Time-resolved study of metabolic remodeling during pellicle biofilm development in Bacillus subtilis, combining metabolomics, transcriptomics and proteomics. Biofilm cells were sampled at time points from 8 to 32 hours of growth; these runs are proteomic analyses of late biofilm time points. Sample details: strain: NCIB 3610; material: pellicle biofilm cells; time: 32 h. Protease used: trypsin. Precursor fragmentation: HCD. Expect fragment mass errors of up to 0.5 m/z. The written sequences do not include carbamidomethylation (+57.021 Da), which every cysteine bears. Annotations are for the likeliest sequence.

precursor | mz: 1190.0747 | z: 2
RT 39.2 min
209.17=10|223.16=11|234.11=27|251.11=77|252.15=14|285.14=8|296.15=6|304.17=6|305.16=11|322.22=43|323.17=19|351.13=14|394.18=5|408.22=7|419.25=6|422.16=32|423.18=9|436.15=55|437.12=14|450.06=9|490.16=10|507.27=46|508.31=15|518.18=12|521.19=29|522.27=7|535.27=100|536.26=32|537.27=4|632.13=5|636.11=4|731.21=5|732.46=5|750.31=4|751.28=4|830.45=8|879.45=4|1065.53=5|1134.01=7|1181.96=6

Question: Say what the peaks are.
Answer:
521.19: y(4)
750.31: y(6)
879.45: y(7)
1065.53: y(9)
1134.01: y(20)²⁺
251.11: b(2)
322.22: b(3)
436.15: b(4)
535.27: b(5)
830.45: b(8)
234.11: b(2)-NH3
304.17: b(3)-H2O
305.16: b(3)-NH3
419.25: b(4)-NH3
518.18: b(5)-NH3
223.16: a(2)
408.22: a(4)
507.27: a(5)
437.12: b(4) 13C
522.27: y(4) 13C
536.26: b(5) 13C

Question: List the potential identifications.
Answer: IHANVPVVYYGTGEENDFQAR
Assignment confidence: near certain, 99%

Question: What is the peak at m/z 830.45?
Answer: The ion at m/z 830.45 is b(8), corresponding to the first 8 residues (IHANVPVV), charge 1+.